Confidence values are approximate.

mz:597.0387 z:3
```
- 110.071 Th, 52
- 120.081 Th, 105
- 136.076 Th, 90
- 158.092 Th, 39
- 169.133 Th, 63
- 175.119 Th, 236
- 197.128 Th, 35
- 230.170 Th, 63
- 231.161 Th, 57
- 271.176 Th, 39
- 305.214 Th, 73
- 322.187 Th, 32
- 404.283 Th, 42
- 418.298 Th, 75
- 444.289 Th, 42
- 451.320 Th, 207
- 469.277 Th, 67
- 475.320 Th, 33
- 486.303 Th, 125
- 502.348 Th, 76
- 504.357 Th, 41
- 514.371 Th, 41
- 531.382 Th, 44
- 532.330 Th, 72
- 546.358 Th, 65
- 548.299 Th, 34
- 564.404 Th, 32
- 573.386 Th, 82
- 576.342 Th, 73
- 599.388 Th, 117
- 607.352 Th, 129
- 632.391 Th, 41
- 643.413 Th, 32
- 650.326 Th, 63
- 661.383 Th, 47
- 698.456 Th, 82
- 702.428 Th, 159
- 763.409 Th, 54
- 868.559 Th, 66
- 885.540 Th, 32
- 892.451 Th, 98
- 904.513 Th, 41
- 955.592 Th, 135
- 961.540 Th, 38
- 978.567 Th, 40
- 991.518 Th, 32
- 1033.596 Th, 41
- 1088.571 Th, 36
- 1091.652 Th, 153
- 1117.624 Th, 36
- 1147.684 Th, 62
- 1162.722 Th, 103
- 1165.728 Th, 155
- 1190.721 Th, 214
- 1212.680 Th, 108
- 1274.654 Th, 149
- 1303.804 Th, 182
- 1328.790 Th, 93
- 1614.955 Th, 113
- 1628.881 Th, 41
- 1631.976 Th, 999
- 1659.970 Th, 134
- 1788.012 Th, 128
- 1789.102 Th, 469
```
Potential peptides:
1) [TMTpro]-RYPLSGLVLPTLR, probability 99%
PTMs: a TMTpro tag on the N-terminus | Elemental formula: C77[13C]7H142N20[15N]2O20 | Calculated mass: 1788.0946 Da | Precursor error: -0.2 ppm | Explained intensity: 42% | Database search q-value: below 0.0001 | From protein: Alkyldihydroxyacetonephosphate synthase, peroxisomal (Agps, Q8C0I1) | Neutral mass: 1788.094 Da
Interpreted peaks: 136.076 [imm Y], 158.092 [y1-NH3], 175.119 [y1], 231.161 [b1²⁺], 271.176 [y2-NH3], 305.214 [intact tag], 469.277 [y4-NH3], 486.303 [y4], 599.388 [y5], 607.352 [b2-NH3], 698.456 [y6], 868.559 [y8], 904.513 [b5-NH3], 955.592 [y9], 961.540 [b6-NH3], 978.567 [b6], 1091.652 [b7], 1162.722 [a8], 1165.728 [y11], 1190.721 [b8], 1303.804 [b9], 1328.790 [y12], 1789.102 [precursor]

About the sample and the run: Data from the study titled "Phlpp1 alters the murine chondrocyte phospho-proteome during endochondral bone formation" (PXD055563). Biological source: Mus musculus. Experimental condition: material: chondrocytes; extract: total protein (unenriched); fraction: 09. Protease for the digest: trypsin. The mass spectrometer used for acquisition was Orbitrap Fusion Lumos.